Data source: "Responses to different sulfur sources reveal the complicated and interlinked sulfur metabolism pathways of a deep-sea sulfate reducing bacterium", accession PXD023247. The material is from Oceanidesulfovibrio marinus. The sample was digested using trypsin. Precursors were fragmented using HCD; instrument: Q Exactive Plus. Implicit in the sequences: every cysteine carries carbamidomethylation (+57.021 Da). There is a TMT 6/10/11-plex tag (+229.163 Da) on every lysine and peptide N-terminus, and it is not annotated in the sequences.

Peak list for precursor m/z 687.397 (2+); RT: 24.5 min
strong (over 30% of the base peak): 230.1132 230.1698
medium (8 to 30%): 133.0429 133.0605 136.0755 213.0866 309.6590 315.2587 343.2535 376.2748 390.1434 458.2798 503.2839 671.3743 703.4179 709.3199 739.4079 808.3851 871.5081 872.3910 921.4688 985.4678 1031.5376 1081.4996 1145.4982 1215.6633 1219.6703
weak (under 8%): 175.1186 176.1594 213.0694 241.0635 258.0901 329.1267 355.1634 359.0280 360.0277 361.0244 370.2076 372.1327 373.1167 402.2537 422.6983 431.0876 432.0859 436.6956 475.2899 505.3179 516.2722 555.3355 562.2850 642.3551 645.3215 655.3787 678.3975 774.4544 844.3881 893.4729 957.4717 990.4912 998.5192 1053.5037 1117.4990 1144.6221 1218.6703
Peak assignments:
- 376.2748: y1+
- 505.3179: y2+
- 703.4179: y4+
- 774.4544: y5+
- 871.5081: y6+
- 1031.5376: y7+
- 516.2722: y7++
- 343.2535: b1+
- 503.2839: b2+
- 671.3743: b4+
- 998.5192: b7+
- 315.2587: a1+
- 475.2899: a2+
- 329.1267: CPA internal
- 133.0429: imm. C(cam)
- 230.1698: tag ion
Leading candidate: LCPAPTEK
Posterior probability: 99%
Modified residues: only the fixed ones | Formula: C55[13C]8H106N12[15N]2O17S | Calculated mass: 1372.7790 Da | Share of listed intensity explained: 31% | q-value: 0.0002 | Species: Oceanidesulfovibrio marinus